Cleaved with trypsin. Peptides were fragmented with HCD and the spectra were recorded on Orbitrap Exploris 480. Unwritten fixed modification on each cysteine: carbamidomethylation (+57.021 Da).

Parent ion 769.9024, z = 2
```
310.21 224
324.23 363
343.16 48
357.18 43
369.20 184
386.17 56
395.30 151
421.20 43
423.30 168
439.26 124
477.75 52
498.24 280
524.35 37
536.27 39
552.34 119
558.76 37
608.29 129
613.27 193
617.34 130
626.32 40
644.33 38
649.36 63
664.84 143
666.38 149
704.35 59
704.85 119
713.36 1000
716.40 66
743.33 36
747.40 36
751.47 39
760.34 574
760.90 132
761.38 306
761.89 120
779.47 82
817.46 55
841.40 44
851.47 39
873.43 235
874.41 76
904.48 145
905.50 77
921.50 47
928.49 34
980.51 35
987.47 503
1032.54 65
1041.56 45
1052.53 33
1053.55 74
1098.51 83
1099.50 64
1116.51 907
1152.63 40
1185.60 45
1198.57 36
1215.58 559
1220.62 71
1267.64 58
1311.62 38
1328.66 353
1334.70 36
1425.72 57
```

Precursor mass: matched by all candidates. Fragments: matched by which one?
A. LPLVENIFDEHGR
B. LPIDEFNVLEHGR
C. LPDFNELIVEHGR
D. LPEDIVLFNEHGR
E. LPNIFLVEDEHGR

A (LPLVENIFDEHGR). Counting the matched b and y ions gives 20 for A, 12 for B, 7 for C, 7 for D and 8 for E.

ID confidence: firm
Fragment assignments: 310.21 int(PLV), 324.23 b3, 343.16 int(VEN), 369.20 y3, 395.30 a4, 423.30 b4, 439.26 int(PLVE), 498.24 y4, 524.35 a5, 552.34 b5, 558.76 y9(2+), 608.29 y10(2+), 613.27 y5, 649.36 b6-17, 664.84 y11(2+), 666.38 b6, 704.35 y12-18(2+), 704.85 y12-17(2+), 713.36 y12(2+), 751.47 a7, 760.34 y6, 760.90 prec-18(2+), 779.47 b7, 873.43 y7, 987.47 y8, 1041.56 b9, 1116.51 y9, 1215.58 y10, 1328.66 y11, 1425.72 y12
Likely also present: QVESTVQSLLSTQSTVSQLNR [z=3] - 357.18 b3, 617.34 y5, 644.33 b6, 817.46 y7, 904.48 y8, 1032.54 y9, 1220.62 y11